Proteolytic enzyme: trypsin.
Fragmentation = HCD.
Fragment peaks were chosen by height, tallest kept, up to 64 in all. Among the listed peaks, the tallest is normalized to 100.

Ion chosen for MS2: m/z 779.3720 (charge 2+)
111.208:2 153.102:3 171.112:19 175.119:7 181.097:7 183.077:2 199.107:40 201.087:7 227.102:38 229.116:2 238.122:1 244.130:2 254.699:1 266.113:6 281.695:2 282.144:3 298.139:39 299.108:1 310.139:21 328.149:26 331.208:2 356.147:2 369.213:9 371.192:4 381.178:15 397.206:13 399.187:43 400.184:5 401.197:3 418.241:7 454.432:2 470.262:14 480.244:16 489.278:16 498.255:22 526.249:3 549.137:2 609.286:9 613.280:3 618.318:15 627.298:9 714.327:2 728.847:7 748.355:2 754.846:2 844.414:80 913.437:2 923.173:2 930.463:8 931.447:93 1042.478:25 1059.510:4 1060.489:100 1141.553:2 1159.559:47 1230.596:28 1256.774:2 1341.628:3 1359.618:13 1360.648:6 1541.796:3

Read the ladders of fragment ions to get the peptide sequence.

The precursor at m/z 779.3720 with charge 2+ has a neutral mass of 1556.729 Da.

With water plus a proton (19.018) as the starting point, the y ladder from the C-terminus reads:
y1 175.119: +156.101 = R
y? 331.208: +156.089 = a mass that would fit R, or G + V
y? 418.241: +87.033 = S
y? 489.278: +71.037 = A
y? 618.318: +129.040 = E
y? 844.414: +226.096 = a mass that would fit E + P
y? 931.447: +87.033 = S
y? 1060.489: +129.042 = E
y? 1159.559: +99.070 = V
y? 1230.596: +71.037 = A
The last y ion falls 327.14 short of MH+, which corresponds to a stretch that the mass alone does not identify

b-ion ladder, read starting at the N-terminus, from a single proton (1.007):
b2 199.107: +198.100 = a mass that would fit P + T
b3 328.149: +129.042 = E
b4 399.187: +71.038 = A
b5 498.255: +99.068 = V
b6 627.298: +129.043 = E
b7 714.327: +87.029 = S

Combined: <gap 198.100>EAVES<gap 226.096>EAS<gap 156.089>R. These steps give only the mass of each gap.

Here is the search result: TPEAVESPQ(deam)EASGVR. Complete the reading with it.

198.100 = TP (calculated 198.100)
226.096 = PQ(deam) (calculated 226.095)
156.089 = GV (calculated 156.090)
Whole peptide: calculated 1556.732 Da, measured 1556.729.

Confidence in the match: 99%
Peak annotations: y1 (175.119), y3 (331.208), y4 (418.241), y5 (489.278), y6 (618.318), y8 (844.414), y9 (931.447), y10 (1060.489), y11 (1159.559), y12 (1230.596), y14^2+ (728.847), b2 (199.107), b3 (328.149), b4 (399.187), b5 (498.255), b6 (627.298), b7 (714.327), y9-H2O (913.437), y10-H2O (1042.478), y11-H2O (1141.553), y13-H2O (1341.628), b2-H2O (181.097), b3-H2O (310.139), b4-H2O (381.178), b5-H2O (480.244), b6-H2O (609.286), a2 (171.112), a4 (371.192), a5 (470.262), int. EA-H2O (183.077), int. EA (201.087), int. PE (227.102), int. VE (229.116), int. SGV (244.130), int. PEA (298.139), int. PQ(deam)E (356.147), int. PEAV (397.206), int. PEAVE (526.249), int. PEAVES (613.280)